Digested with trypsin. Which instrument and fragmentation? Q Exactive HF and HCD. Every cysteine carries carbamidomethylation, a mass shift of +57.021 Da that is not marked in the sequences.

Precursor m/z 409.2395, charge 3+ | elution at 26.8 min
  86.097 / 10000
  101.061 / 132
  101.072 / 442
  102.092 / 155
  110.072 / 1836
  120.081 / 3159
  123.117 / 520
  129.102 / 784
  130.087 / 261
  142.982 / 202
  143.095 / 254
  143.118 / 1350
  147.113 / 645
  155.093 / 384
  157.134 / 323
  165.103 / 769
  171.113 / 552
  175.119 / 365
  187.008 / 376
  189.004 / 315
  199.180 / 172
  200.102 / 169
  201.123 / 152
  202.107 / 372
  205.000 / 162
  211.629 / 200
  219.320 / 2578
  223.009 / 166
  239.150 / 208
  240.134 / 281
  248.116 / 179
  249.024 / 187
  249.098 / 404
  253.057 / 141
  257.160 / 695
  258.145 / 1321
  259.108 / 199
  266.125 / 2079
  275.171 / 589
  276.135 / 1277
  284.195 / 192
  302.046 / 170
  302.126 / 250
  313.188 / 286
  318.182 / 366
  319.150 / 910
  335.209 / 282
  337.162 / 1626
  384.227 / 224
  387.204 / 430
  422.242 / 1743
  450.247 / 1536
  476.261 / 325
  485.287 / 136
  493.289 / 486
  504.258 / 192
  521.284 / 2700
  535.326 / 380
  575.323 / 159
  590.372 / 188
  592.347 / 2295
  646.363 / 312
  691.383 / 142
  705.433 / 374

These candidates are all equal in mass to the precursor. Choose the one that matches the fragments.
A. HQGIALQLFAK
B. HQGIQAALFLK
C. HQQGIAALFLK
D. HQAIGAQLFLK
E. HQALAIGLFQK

It is E, HQALAIGLFQK. b and y ion matches: 2 for A, 2 for B, 2 for C, 4 for D and 11 for E.

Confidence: firm, 99%
Peak identities:
mz,ion
86.097,imm(L/I)
120.081,imm(F)
521.284,b5
592.347,y5
266.125,b2
110.072,imm(H)
422.242,y3
337.162,b3
450.247,b4
143.118,internal-IG-28
258.145,y2-17
276.135,internal-FQ
319.150,b3-18
129.102,y1-18
257.160,y2-18
147.113,y1
275.171,y2
171.113,internal-IG
493.289,a5
101.072,imm(Q)
249.098,b2-17
535.326,y4
705.433,y6
318.182,internal-GLF
313.188,internal-QAL
130.087,y1-17
384.227,internal-QALA
504.258,b5-17
284.195,internal-IGL
248.116,b2-18
200.102,internal-QA
575.323,y5-17
691.383,b7